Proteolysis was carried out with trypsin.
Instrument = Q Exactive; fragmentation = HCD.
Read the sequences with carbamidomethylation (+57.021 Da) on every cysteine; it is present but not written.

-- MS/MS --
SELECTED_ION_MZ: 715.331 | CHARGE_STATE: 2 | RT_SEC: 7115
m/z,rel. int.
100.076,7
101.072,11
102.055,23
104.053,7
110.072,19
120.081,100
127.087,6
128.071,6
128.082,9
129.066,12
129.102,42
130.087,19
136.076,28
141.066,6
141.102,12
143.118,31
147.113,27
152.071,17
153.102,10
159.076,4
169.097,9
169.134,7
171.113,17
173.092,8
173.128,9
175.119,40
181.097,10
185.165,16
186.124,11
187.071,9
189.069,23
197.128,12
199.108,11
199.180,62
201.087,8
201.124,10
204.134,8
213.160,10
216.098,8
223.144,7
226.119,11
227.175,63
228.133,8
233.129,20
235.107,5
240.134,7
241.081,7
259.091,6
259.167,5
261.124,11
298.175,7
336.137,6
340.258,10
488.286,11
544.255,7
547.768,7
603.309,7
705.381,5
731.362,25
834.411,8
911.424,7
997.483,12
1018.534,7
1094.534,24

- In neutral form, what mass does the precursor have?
  The expression (m/z − 1.00728) × 2 evaluates to 1428.647 Da.

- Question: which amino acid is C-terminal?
  Residue: lysine (K).

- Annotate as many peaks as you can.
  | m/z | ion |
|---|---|
| 147.11 | y1 +K |
| 705.38 | y6 |
| 834.41 | y7 +E |
| 997.48 | y8 +Y |
| 1094.53 | y9 +P |
| 547.77 | y9^2+ |
| 189.07 | b2 +MG |
| 336.14 | b3 +F |
| 129.10 | y1-H2O |
| 130.09 | y1-NH3 |
| 101.07 | imm. Q |
| 102.06 | imm. E |
| 104.05 | imm. M |
| 120.08 | imm. F |
| 136.08 | imm. Y |

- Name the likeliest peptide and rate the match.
  MGFPYEDLTTQK
Chance of being right: 90%
Other contenders: none found

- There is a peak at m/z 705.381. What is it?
  What appears at m/z 705.381 is y6, namely the last 6 residues (DLTTQK), charge 1+.

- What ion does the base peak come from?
  The signal at m/z 120.081 is annotated imm. F: the immonium ion of phenylalanine.

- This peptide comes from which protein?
  N(4)-(Beta-N-acetylglucosaminyl)-L-asparaginase (AGA, H0Z7V0), residues 145 to 156.